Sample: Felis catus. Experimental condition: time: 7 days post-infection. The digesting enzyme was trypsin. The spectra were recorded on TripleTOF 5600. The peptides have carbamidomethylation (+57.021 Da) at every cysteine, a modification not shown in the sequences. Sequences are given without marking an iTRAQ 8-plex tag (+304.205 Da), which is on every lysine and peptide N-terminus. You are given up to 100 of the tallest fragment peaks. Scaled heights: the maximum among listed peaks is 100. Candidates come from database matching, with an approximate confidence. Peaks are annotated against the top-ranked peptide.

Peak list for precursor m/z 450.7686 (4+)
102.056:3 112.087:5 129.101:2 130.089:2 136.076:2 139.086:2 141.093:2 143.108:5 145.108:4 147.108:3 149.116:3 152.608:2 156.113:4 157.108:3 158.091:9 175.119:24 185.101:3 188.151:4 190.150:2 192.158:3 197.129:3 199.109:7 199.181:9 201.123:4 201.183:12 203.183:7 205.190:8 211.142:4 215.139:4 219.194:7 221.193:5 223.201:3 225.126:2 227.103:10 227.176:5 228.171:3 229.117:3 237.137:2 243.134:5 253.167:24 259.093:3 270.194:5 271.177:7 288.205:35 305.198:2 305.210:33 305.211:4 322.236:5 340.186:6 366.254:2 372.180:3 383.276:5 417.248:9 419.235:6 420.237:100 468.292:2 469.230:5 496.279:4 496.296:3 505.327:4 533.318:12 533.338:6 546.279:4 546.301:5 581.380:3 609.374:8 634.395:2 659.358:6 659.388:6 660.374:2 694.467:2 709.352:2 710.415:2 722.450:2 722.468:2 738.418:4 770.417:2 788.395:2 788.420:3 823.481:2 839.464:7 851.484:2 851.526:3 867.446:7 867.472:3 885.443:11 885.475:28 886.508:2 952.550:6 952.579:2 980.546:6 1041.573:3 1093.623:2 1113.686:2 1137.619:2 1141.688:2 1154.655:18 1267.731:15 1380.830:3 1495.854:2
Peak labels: 420.237 -> b1 | 288.205 -> y2 | 885.475 -> y7 | 175.119 -> y1 | 1154.655 -> y9 | 1267.731 -> y10 | 533.318 -> b2 | 227.103 -> int PE | 199.181 -> int IL-CO | 417.248 -> y3 | 158.091 -> y1-NH3 | 271.177 -> y2-NH3 | 867.446 -> y7-H2O | 199.109 -> int PE-CO | 340.186 -> int PEL | 383.276 -> int LLR | 469.230 -> int PELE | 270.194 -> y2-H2O | 112.087 -> immonium R-NH3 | 227.176 -> int IL | 243.134 -> int EL | 546.279 -> y4 | 215.139 -> int EL-CO | 305.211 -> cleaved tag | 505.327 -> a2 | 157.108 -> y1-H2O | 1380.830 -> y11 | 788.420 -> y6 | 259.093 -> int EE | 1041.573 -> y8 | 102.056 -> immonium E | 372.180 -> int ELE | 1495.854 -> b10-NH3 | 1141.688 -> b7 | 1137.619 -> y9-NH3 | 225.126 -> int EL-H2O | 770.417 -> y6-H2O
Best match: DILLRPELEELR
Estimated confidence: 0.99
Molecular formula: C73[13C]7H138N21[15N]O24 | Theoretical neutral mass: 1799.0460 Da | Neutral mass: 1799.045 Da | Residues whose order the peaks leave open: none